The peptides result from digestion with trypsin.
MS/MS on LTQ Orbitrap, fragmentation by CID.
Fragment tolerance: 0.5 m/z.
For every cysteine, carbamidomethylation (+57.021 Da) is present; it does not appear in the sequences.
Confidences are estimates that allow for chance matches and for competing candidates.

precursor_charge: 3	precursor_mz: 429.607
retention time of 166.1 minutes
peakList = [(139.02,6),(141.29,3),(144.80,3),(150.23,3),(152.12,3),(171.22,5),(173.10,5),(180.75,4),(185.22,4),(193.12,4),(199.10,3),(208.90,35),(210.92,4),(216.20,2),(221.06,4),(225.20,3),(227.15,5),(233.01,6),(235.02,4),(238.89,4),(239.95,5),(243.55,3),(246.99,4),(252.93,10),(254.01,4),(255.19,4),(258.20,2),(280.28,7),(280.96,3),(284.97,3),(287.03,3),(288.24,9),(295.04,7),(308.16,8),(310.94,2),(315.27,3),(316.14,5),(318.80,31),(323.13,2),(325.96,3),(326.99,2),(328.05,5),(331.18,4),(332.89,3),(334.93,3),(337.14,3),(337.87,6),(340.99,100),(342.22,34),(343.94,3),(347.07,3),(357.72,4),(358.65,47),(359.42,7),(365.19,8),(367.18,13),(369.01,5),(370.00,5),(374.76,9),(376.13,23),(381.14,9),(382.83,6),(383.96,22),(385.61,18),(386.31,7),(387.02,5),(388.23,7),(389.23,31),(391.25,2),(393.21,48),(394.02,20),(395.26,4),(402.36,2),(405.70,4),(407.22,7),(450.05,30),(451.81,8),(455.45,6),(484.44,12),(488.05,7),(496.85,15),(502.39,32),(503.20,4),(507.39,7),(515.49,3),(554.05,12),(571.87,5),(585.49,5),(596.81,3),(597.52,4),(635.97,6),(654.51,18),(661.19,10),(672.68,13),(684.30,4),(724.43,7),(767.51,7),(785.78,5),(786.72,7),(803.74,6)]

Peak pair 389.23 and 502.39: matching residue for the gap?
The gap equals 113.16 and corresponds to leucine or isoleucine (L/I), which has a residue mass of 113.08.

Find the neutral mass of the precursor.
Evaluating 3 × (m/z − 1.00728) gives 1285.799 Da.

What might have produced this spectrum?
SGLLLTSILTLR
Conf.: 99%

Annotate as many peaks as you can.
258.20	b3
288.24	y2
389.23	y3
393.21	b8++
450.05	b9++
484.44	b5
502.39	y4
503.20	y4 isotope
585.49	b6
654.51	b7-H2O
672.68	b7